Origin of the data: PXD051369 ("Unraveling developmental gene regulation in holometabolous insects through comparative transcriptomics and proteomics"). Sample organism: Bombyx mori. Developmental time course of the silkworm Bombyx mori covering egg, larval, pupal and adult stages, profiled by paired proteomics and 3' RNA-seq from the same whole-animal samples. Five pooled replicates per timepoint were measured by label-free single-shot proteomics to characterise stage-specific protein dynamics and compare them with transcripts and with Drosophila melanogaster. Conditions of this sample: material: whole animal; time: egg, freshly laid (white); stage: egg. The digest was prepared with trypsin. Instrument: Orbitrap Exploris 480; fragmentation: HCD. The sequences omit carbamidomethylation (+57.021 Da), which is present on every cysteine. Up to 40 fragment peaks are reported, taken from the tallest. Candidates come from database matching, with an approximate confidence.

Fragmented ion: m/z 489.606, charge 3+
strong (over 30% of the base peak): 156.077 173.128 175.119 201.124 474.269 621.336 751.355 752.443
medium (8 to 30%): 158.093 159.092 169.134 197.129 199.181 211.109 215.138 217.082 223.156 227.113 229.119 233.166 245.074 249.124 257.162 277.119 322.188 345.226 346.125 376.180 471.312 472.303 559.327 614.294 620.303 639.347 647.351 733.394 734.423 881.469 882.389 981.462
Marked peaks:
m/z 175.119: y_1
m/z 621.336: y_5
m/z 474.269: y_4
m/z 345.226: y_3
m/z 734.423: y_6
m/z 620.303: b_5
m/z 733.394: b_6
m/z 257.162: y_2-17
m/z 158.093: y_1-17
ID: FKSEQLLFEAVR - firm
Modified residues: none | Molecular formula: C68H107N17O19 | Calculated mass: 1465.7929 Da | Intensity explained: 35% | Bond coverage: 6 of 11